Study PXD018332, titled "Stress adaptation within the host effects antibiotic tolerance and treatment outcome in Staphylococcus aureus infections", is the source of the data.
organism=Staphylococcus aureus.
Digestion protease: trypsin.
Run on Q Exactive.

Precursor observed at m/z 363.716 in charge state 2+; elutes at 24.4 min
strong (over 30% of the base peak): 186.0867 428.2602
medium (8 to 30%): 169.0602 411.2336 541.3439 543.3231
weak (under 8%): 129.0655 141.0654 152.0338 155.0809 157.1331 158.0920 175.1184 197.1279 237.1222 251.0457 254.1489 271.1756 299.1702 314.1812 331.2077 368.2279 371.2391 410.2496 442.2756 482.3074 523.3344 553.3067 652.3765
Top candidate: GQIPGVR
Estimated confidence: secure, 99%
Modifications: none | Theoretical neutral mass: 725.4184 Da | Explained intensity: 87% | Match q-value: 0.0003 | Protein match: Small ribosomal subunit protein uS14B (rpsZ, P66411) | Location: 51-57 | Organism: Staphylococcus aureus
Labelled peaks:
- y4, 428.2602
- b2, 186.0867
- y5, 541.3439
- b2-NH3, 169.0602
- y4-NH3, 411.2336
- y1, 175.1184
- int. PGV, 254.1489
- y3, 331.2077
- int. PG, 155.0809
- a2, 158.0920
- y5++, 271.1756
- y3-NH3, 314.1812
- b3, 299.1702
- y4-H2O, 410.2496
- y6-NH3, 652.3765